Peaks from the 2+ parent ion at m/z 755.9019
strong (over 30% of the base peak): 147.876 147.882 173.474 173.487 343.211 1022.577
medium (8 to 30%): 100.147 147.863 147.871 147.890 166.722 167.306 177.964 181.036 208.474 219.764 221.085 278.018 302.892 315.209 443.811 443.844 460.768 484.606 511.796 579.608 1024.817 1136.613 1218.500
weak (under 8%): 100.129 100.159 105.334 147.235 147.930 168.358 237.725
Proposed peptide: LSSSNPNLQNIPAR
Conf.: 0.60
Alternative assignments: nothing close
Measured neutral mass: 1509.789 Da
Assignments: y3 (343.211), y9 (1022.577), y9++ (511.796), y10 (1136.613)

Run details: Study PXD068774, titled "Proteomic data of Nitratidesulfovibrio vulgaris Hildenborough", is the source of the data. Biological source: Nitratidesulfovibrio vulgaris str. Hildenborough. The proteins had been digested by trypsin. Spectra were recorded on Orbitrap Fusion using HCD fragmentation.